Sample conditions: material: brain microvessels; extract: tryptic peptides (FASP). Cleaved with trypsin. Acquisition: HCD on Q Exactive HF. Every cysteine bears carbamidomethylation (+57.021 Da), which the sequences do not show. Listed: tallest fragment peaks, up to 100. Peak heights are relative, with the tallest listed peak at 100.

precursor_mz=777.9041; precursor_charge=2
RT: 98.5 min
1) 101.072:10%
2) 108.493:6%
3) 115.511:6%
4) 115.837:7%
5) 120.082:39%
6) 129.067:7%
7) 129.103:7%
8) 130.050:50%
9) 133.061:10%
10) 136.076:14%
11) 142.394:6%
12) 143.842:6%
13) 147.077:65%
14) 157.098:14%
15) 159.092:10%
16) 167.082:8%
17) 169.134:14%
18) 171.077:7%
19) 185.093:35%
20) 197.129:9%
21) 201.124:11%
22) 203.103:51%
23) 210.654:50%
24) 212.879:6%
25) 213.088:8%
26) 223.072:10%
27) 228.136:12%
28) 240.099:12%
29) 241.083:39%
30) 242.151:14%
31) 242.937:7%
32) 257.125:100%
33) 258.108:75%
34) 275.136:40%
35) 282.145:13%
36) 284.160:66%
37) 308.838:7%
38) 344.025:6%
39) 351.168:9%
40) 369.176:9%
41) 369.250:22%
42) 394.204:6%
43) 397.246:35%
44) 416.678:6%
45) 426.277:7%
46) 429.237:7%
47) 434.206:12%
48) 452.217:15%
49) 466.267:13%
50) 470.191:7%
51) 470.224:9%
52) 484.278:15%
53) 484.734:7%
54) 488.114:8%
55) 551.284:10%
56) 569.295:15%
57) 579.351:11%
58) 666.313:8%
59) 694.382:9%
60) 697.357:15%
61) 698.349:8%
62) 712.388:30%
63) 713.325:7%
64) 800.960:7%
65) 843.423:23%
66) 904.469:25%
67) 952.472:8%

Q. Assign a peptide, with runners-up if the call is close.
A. SPVISIDPPSSTVQQ
Reliability: 0.99

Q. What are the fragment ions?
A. 101.07 [imm(Q)] | 129.07 [y1-H2O] | 130.05 [y1-NH3] | 147.08 [y1] | 157.10 [a2] | 167.08 [b2-H2O] | 185.09 [b2] | 257.13 [y2-H2O] | 258.11 [y2-NH3] | 275.14 [y2] | 282.15 [int PPS] | 284.16 [b3] | 369.18 [int PPSS] | 369.25 [a4] | 397.25 [b4] | 429.24 [int ISID] | 466.27 [b5-H2O] | 470.22 [int PPSST] | 484.28 [b5] | 569.30 [int PPSSTV] | 579.35 [b6-H2O] | 694.38 [b7-H2O] | 712.39 [b7] | 843.42 [y8]

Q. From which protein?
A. Basement membrane-specific heparan sulfate proteoglycan core protein (HSPG2, P98160), residues 3021 to 3035.

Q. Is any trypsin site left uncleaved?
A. The peptide contains none.

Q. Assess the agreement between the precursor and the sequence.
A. The error is 0.0 ppm, given a calculated m/z of 777.9041.

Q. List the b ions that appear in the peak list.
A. b2, b3, b4, b5 and b7.